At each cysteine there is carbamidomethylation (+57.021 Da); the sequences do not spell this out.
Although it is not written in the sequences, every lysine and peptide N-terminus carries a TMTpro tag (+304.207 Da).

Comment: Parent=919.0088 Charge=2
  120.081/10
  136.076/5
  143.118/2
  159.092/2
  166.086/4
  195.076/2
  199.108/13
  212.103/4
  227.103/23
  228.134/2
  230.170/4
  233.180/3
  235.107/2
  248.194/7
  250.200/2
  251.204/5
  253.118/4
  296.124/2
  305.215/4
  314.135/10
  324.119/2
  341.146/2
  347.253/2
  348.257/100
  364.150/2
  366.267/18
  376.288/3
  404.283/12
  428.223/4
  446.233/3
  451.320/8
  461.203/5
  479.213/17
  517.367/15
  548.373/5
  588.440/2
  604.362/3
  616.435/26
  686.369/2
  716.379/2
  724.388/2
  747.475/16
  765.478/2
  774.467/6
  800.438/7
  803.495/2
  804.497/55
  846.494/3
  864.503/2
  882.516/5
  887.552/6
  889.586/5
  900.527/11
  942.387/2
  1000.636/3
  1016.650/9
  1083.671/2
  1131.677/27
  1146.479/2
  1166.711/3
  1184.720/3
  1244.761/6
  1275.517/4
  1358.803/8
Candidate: VLVMGIVDLNPESF
ID confidence: firm
Alternatives: none
Chemical formula: C78[13C]7H138N16[15N]2O24S
Monoisotopic mass: 1836.0028 Da
Precursor mass error: +0.2 ppm
Share of listed intensity explained: 53%
Backbone bonds with an ion: 11 of 13
Peaks accounted for:
166.086,y1
253.118,y2
479.213,y4
404.283,b1
517.367,b2
616.435,b3
747.475,b4
804.497,b5
1016.650,b7
1131.677,b8
1244.761,b9
1358.803,b10
235.107,y2-H2O
364.150,y3-H2O
461.203,y4-H2O
376.288,a1
588.440,a3
199.108,int(PE-CO)
212.103,int(NP)
227.103,int(PE)
228.134,int(LN)
296.124,int(PES-H2O)
314.135,int(PES)
341.146,int(NPE)
120.081,F immonium
305.215,whole tag

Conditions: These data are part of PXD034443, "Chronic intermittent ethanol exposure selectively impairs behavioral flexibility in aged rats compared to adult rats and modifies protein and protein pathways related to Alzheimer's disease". Source species: Rattus norvegicus. The sample: material: hippocampus; time: aged (70 weeks old at start); tmt mix: ethanol gavage and water gavage rats; fraction: 11. Cleaved with trypsin. The instrument in this experiment was Q Exactive HF.